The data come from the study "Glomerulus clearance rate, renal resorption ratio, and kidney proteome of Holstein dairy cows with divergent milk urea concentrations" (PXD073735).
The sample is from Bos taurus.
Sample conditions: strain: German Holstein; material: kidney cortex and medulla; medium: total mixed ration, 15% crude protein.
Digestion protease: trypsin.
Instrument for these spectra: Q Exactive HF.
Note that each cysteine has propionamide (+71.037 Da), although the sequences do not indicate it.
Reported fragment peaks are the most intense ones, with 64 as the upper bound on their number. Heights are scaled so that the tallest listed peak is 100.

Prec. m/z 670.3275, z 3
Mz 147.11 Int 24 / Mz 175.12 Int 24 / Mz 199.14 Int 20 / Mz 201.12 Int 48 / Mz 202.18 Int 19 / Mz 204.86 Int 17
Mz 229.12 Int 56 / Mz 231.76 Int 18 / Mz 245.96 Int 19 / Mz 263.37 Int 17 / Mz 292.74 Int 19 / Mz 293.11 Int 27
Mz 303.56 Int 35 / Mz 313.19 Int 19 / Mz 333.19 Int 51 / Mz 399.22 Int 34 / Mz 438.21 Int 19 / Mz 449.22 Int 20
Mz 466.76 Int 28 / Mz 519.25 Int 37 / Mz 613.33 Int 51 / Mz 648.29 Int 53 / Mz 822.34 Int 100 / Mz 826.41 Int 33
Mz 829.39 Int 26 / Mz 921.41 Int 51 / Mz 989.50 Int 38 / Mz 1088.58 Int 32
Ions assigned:
175.12 → y_1
199.14 → int(VV)
201.12 → a_2
229.12 → b_2
313.19 → int(PSK)
333.19 → y_3
519.25 → y_5
648.29 → y_6
822.34 → y_7
826.41 → y_15^2
921.41 → y_8
989.50 → b_9
First choice: VEEPSKYGVVVCEADTGR
Confidence: 99%
Modified residues: only the fixed ones; Elemental formula: C85H137N23O31S; Error: +1.7 ppm; Cleavages seen: 9 of 17; Species: Bos taurus; Precursor neutral mass: 2007.961 Da; Stretches of unproven order: V1-E2, P4-V9, A14-D15, T16-G17